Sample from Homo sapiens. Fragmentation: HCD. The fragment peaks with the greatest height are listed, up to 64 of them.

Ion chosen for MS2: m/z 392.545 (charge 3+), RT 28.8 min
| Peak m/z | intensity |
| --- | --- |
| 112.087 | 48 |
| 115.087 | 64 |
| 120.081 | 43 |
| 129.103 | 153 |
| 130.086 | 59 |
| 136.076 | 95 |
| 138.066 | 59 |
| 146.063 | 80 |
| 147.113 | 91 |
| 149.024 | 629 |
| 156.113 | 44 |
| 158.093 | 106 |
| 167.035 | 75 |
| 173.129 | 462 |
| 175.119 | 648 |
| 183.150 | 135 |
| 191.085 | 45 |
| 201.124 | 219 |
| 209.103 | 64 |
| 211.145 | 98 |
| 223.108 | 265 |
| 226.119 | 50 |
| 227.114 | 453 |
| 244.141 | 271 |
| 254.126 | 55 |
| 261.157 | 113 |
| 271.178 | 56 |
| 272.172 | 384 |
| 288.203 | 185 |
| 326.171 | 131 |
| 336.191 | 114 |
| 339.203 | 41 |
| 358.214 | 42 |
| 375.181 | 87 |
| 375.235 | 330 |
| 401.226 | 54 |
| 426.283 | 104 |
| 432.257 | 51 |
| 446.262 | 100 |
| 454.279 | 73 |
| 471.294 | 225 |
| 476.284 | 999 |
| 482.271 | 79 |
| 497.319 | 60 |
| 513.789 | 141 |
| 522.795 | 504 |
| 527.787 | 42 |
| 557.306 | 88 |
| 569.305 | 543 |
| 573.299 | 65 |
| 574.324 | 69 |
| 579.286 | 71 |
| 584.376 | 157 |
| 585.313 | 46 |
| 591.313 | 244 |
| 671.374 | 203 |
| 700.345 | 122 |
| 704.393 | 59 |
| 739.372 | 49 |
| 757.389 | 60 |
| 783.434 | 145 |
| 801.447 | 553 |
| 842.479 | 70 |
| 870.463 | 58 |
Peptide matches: {"MSRPLDTSLR": 0.99}
Modified residues: none; Intensity explained: 55%; Bond coverage: 8 of 9; Protein's organism: Homo sapiens; Stretches of unproven order: S2-R3
Ion assignments:
y1+	175.119
y2+	288.203
y3+	375.235
y4+	476.284
y5+	591.313
y6+	704.393
y7+	801.447
y7++	401.226
y9++	522.795
b3+	375.181
b5+	585.313
b6+	700.345
y1-NH3+	158.093
y2-NH3+	271.178
y5-H2O+	573.299
y7-H2O+	783.434
y9-H2O++	513.789
a2+	191.085
int. SL-CO	173.129
int. PL-CO	183.150
int. SL	201.124
int. PL	211.145
int. SR	244.141
int. PLD	326.171
int. SRPL	454.279
int. RPLD	482.271
imm R-NH3	112.087